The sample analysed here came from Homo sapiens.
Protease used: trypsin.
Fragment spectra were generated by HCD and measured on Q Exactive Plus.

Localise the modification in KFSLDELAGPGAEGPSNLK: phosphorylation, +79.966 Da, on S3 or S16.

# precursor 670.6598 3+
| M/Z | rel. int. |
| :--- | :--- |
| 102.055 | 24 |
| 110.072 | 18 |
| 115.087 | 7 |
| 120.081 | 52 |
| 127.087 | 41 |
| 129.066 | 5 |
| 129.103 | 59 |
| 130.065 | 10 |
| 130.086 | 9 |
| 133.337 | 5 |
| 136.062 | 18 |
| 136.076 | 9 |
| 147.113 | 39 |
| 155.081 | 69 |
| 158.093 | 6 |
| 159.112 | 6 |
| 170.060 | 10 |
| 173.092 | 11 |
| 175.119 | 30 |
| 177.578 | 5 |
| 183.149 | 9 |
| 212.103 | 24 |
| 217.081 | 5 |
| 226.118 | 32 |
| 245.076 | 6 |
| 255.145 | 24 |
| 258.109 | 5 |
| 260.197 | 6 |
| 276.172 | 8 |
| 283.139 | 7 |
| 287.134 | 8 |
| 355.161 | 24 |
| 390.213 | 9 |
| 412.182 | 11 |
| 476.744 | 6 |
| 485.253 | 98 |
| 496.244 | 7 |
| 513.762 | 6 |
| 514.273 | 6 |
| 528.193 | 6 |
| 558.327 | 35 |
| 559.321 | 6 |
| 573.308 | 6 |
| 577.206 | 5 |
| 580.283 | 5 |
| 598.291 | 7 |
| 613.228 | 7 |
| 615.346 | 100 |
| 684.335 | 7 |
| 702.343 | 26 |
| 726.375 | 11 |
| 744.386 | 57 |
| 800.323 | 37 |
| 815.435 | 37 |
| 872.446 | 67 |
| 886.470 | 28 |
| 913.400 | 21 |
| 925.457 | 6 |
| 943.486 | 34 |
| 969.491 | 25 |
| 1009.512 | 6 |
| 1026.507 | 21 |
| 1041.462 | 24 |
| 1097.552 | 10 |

S3 fits y10++ at 485.253, y6+ at 615.346 and y9+ at 872.446; the alternative, S16, fails to. It sits on S3: KFS(+79.97)LDELAGPGAEGPSNLK.

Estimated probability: 99%
Peak assignments: y6+ at 615.346; y10++ at 485.253; internal GP at 155.081; y9+ at 872.446; y1-H2O+ at 129.103; y7+ at 744.386; Imm-F at 120.081; internal GP-CO at 127.087; y1+ at 147.113; b6+ at 800.323; y8+ at 815.435; y5+ at 558.327; b9-H3PO4+ at 943.486; internal AGP at 226.118; b8-H3PO4+ at 886.470; b6-H3PO4+ at 702.343; y10+ at 969.491; internal PGAE at 355.161; b9+ at 1041.462; internal GPG at 212.103; Imm-E at 102.055; y11+ at 1026.507; b7+ at 913.400; y7-H2O+ at 726.375; internal PGAEG at 412.182; y12+ at 1097.552; y1-NH3+ at 130.086; b2+ at 276.172; internal AGPG at 283.139; y11++ at 513.762; b5-H3PO4+ at 573.308; internal DE at 245.076; y11-NH3+ at 1009.512; y2+ at 260.197; y10-NH3++ at 476.744; internal GAE at 258.109; internal DE-CO at 217.081; internal AG at 129.066